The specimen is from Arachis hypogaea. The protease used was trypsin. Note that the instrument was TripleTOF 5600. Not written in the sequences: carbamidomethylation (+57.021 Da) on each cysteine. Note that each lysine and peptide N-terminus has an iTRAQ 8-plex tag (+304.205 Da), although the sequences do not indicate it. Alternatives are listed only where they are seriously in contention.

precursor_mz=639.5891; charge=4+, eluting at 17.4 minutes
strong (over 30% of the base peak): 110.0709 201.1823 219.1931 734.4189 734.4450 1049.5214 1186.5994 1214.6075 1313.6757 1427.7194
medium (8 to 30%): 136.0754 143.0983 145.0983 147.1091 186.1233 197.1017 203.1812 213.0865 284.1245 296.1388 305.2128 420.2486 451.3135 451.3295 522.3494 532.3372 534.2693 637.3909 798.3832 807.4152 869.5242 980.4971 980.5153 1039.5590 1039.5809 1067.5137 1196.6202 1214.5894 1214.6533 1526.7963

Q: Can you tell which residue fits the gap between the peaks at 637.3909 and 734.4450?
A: Observed 97.0541, residue mass 97.0528, matched to proline (P).

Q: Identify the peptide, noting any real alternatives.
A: DREFAGSFVNVSHAPN[Deamidated]AK, probability 98%

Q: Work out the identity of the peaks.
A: 110.0709 -> immonium H, 213.0865 -> int(PN[Deamidated]), 284.1245 -> int(APN[Deamidated]), 305.2128 -> cleaved tag, 451.3135 -> y1, 522.3494 -> y2, 534.2693 -> b7++, 637.3909 -> y3, 734.4450 -> y4, 807.4152 -> b12++, 980.5153 -> b6, 1049.5214 -> b7-H2O, 1196.6202 -> b8-H2O, 1214.6075 -> b8, 1313.6757 -> b9, 1427.7194 -> b10, 1526.7963 -> b11

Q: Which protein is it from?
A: Tyrosinase copper-binding domain-containing protein (Ahy_B03g063277, A0A444ZWV1), residues 507 to 524 (not unique: other genes encoding it, 1).